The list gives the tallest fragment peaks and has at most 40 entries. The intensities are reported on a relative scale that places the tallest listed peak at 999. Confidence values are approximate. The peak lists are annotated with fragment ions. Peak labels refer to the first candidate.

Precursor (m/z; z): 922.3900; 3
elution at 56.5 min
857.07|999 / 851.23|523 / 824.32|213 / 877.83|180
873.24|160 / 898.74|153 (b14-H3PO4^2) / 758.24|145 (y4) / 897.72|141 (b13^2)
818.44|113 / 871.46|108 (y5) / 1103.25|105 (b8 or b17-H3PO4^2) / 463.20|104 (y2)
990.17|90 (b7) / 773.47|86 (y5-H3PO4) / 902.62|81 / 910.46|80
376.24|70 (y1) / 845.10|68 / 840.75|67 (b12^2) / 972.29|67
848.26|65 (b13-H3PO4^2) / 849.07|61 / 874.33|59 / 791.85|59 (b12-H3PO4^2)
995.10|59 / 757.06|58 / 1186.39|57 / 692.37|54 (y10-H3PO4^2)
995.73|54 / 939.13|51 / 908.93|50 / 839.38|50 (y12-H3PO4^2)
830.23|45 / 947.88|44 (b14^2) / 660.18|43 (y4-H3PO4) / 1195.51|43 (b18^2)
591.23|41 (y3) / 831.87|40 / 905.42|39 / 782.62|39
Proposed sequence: (tmt)-NSADDEELT(ph)NDS(ph)LTLS(ph)QSK(tmt) [moderate] or (tmt)-NSADDEELT(ph)NDS(ph)LTLSQS(ph)K(tmt) [very low] or (tmt)-NS(ph)ADDEELTNDS(ph)LTLS(ph)QSK(tmt) [very low]
Precursor neutral mass: 2764.148 Da

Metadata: The specimen is from Homo sapiens. Recorded for this sample: strain: HEK293T; material: cells; extract: phosphopeptide enrichment (Fe-NTA); fraction: 2. The digesting enzyme was trypsin. How were the spectra acquired? On Orbitrap Fusion Lumos, using CID. Fragment masses are of low resolution, good to about 0.5 m/z.